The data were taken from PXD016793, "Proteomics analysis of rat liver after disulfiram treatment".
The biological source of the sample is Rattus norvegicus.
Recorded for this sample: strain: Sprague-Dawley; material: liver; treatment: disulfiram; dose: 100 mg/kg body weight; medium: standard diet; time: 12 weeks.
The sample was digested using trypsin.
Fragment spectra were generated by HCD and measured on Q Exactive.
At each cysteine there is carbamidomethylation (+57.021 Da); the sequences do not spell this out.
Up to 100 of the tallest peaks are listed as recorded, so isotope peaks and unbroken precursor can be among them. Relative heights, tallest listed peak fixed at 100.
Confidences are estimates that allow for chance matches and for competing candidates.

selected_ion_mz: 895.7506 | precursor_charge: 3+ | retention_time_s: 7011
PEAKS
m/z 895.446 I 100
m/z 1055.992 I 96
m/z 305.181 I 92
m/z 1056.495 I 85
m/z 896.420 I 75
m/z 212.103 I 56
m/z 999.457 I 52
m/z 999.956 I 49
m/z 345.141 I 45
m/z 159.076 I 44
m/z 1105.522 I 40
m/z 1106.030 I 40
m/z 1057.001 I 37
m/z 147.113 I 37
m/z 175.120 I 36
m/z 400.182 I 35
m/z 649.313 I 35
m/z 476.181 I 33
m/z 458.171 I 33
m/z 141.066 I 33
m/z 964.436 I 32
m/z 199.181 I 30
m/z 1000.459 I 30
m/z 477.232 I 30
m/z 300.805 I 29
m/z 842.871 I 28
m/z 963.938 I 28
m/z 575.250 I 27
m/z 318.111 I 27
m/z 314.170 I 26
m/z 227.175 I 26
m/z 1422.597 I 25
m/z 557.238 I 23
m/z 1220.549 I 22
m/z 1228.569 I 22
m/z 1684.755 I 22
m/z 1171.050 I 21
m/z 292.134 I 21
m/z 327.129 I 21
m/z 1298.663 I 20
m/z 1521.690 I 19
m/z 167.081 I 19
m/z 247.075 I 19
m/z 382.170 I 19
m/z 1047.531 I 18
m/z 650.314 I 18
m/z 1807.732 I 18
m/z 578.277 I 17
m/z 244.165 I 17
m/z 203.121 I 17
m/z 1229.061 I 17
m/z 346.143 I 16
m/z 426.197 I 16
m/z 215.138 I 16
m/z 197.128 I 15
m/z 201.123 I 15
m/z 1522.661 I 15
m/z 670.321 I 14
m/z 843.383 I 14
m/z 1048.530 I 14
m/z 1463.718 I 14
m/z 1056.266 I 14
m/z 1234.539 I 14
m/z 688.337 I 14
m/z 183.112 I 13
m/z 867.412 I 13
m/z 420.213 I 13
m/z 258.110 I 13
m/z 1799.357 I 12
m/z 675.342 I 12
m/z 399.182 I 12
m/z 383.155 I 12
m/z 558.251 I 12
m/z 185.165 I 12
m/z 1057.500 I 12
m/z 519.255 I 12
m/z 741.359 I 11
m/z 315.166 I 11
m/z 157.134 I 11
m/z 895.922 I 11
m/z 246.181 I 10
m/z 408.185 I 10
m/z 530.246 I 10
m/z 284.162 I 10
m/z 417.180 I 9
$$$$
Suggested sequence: GTADMVLAELYVSDREGNDATGDGTK
Estimated probability: 99%
Modified residues: none | Chemical formula: C110H177N31O45S | Calculated mass: 2684.2236 Da | Precursor error: +2.4 ppm | Share of listed intensity explained: 63% | Bond coverage: 17 of 25 | Protein match: Asparagine--tRNA ligase, cytoplasmic (Nars1, F1LPV0) | Protein positions: 8-33 | Protein's organism: Rattus norvegicus | Observed mass: 2684.230 Da | Residues whose order the peaks leave open: G1-T2, E9-L10, S13-D14, R15-D19, G24-T25
Peaks accounted for:
141.066 b2-H2O
147.113 y1
159.076 b2
212.103 b3-H2O
247.075 int DM
305.181 y3
314.170 int LAE
318.111 int ADM
327.129 b4-H2O
345.141 b4
346.143 int DMV
417.180 int ADMV
420.213 y4
458.171 b5-H2O
476.181 b5
477.232 y5
557.238 b6-H2O
575.250 b6
578.277 y6
649.313 y7
650.314 y7 M+1
670.321 b7-H2O
688.337 b7
741.359 b8-H2O
842.871 y16++
867.412 b16-NH3++
963.938 y18++
964.436 y18++ M+1
999.457 y19++
999.956 y19++ M+1
1000.459 y19++ M+2
1055.992 y20++
1056.495 y20++ M+1
1057.001 y20++ M+2
1057.500 y20++ M+3
1105.522 y21++
1106.030 y21++ M+1
1171.050 y22++
1220.549 y12
1228.569 y23++
1229.061 y23++ M+1
1422.597 y14
1521.690 y15
1684.755 y16